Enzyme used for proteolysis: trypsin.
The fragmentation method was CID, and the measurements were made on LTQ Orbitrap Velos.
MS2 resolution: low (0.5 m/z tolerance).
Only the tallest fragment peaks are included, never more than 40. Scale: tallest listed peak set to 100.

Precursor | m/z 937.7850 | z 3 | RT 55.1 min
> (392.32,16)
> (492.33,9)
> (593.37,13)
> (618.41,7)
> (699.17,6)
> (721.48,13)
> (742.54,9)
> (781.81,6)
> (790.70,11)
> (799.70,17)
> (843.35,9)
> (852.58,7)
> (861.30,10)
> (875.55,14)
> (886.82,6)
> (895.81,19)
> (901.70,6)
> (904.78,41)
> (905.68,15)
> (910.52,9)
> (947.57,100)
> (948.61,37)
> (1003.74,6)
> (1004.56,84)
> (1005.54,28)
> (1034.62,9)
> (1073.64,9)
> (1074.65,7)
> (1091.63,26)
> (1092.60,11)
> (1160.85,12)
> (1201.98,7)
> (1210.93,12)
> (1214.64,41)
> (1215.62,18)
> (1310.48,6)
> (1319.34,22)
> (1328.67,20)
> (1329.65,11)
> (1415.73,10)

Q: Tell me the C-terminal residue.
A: That is arginine (R).

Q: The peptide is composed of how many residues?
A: Residue count: 23.

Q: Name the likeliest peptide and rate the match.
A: (+304.21)-SPEQEEPINSGTM(+15.99)GSPEQTGFIR (0.99)

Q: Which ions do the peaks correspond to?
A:
ion	m/z
b1+	392.32
y4+	492.33
y5+	593.37
b3+	618.41
y13++	699.17
y6+	721.48
y14++	742.54
y15++	799.70
b13++	861.30
b5+	875.55
y17++	904.78
y8+	947.57
y8+ isotope	948.61
b6+	1004.56
b6+ isotope	1005.54
y9+	1034.62
y10-H2O+ or a7+	1073.64
y10+	1091.63
y10+ isotope	1092.60
b19++	1160.85
y22++	1210.93
b8+	1214.64
b8+ isotope	1215.62
b22++	1319.34
b9+	1328.67
b9+ isotope	1329.65
b10+	1415.73

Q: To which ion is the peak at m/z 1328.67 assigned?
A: The signal at m/z 1328.67 is annotated b9+: the first 9 residues (SPEQEEPIN), charge 1+.

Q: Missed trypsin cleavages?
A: No site was missed.

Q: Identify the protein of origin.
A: Poly [ADP-ribose] polymerase (Parp10, A0A8I6AH37, Rattus norvegicus), residues 322 to 344.